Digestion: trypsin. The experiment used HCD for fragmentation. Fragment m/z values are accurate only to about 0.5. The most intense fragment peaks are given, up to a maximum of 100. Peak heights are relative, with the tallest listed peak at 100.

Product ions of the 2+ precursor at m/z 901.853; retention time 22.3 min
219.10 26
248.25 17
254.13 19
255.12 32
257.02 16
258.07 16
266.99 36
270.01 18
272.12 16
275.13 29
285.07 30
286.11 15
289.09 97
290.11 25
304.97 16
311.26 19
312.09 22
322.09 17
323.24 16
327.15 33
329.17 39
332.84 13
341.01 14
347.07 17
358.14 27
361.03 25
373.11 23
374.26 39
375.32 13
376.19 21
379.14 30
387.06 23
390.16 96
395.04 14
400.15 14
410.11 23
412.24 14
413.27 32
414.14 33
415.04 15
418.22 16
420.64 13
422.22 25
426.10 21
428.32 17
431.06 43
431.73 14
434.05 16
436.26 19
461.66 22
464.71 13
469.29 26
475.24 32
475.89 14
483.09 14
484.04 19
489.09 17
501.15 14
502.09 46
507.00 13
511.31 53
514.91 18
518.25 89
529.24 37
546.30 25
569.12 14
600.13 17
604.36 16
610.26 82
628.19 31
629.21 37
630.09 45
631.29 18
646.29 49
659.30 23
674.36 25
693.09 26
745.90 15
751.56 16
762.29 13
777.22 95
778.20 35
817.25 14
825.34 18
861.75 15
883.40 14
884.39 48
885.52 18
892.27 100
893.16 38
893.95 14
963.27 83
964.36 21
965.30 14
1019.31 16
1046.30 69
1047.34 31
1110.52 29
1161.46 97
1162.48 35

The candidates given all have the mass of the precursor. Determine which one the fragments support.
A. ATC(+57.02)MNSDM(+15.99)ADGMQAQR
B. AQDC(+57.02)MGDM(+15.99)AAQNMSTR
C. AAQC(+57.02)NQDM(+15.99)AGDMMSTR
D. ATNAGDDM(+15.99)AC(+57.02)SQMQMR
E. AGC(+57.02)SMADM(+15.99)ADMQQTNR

E fits best. Ion types: b and y; matched: 3 for A, 2 for B, 2 for C, 5 for D and 11 for E.

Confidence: 99%
Explained peaks: 892.27 y7, 289.09 y2 or b3, 390.16 y3, 777.22 y6, 518.25 y4, 963.27 y8, 646.29 y5, 893.16 y7 M+1, 778.20 y6 M+1, 1110.52 y9, 358.14 b4-H2O, 693.09 b7, 373.11 y3-NH3, 964.36 y8 M+1, 376.19 b4, 489.09 b5-H2O, 272.12 y2-NH3, 501.15 y4-NH3, 507.00 b5